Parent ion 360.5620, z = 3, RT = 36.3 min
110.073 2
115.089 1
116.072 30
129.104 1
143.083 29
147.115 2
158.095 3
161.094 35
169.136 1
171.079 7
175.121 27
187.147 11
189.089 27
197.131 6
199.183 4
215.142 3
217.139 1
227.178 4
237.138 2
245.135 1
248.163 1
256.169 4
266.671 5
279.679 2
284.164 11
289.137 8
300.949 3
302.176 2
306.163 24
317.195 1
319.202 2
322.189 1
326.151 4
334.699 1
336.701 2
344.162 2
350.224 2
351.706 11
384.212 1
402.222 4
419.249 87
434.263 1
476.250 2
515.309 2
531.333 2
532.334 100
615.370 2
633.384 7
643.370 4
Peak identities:
y(1) +K	147.12
y(2) +T	248.16
y(3) +A	319.20
y(8)(2+)	434.26
b(3) +IVH	350.22
y(1)-18	129.10
y(2)-17(2+)	116.07
y(3)-17	302.18
H immonium	110.07
Likeliest peptide: IVHLGQIATK (high, 90%)
Chemical formula: C49H86N14O13
Mass error: +13.2 ppm
Backbone bonds with an ion: 5 of 9
Source protein: Mevalonate kinase (mvk, A0AB35G0V3)
Residues: 211-220
Protein's organism: Leuconostoc gelidum
Precursor neutral mass: 1078.664 Da
Stretches of unproven order: I1-V2, L4-I7

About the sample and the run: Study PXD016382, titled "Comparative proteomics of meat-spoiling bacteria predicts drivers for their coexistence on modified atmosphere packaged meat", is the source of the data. Sample details: material: bacterial cells; medium: meat simulation medium; time: exponential growth phase. The peptides result from digestion with trypsin. The instrument was Q Exactive HF-X, and the fragmentation method was HCD.